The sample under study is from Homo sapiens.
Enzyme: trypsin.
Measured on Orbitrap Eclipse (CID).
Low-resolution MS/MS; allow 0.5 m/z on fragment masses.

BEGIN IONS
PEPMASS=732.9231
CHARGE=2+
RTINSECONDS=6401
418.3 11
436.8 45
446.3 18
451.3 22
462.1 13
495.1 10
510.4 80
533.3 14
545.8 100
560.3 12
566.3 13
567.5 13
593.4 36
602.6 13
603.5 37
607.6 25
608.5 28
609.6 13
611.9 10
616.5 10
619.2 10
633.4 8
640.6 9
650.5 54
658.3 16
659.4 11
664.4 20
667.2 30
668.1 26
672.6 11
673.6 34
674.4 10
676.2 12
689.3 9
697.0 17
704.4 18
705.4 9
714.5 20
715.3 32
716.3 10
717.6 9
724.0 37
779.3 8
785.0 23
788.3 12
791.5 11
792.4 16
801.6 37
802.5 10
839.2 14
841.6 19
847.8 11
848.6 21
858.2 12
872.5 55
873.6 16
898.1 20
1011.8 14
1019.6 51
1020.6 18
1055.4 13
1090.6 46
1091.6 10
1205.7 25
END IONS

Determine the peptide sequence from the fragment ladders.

From precursor m/z 732.9231 and charge 2+, the neutral mass comes to 1463.832 Da.

y ladder as read from the C-terminus, with water plus a proton (19.018) as the base:
y? 446.3: +427.3 = a gap that this step does not resolve
y? 593.4: +147.1 = F
y? 664.4: +71.0 = A
y? 792.4: +128.0 = Q
Last y ion to whole peptide (MH+): 672.4 = a gap that this step does not resolve

b fragments, read from the N-terminus, starting with one proton (1.007):
b1 418.3: +417.3 = L/I with the terminal +304.21
b3 560.3: +142.0 = a mass that would fit A + A
b4 673.6: +113.3 = L/I
b5 801.6: +128.0 = Q
b6 872.5: +70.9 = A
b7 1019.6: +147.1 = F
b8 1090.6: +71.0 = A
b9 1205.7: +115.1 = D
What remains between the final b ion and the whole peptide (MH+, less water)? 241.1 = a mass that would fit L/I + Q

Putting the steps together: (tmtpro)-L<gap 142.0>LQAFAD<gap 241.1>. This is not a full sequence. Leu and Ile weigh the same, so both are written L.

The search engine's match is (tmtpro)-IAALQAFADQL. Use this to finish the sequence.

The gap of 142.0 is AA, calculated 142.074.
The gap of 241.1 is QL, calculated 241.143.
The whole peptide comes to 1463.831 Da, against 1463.832 measured.

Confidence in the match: confident
What each peak is:
- b1, 418.3
- y4, 446.3
- b3, 560.3
- y5, 593.4
- y6, 664.4
- b4, 673.6
- b4 13C, 674.4
- precursor-H2O²⁺, 724.0
- y7, 792.4
- b5, 801.6
- b5 13C, 802.5
- b6, 872.5
- b6 13C, 873.6
- b7, 1019.6
- b7 13C, 1020.6
- b8, 1090.6
- b8 13C, 1091.6
- b9, 1205.7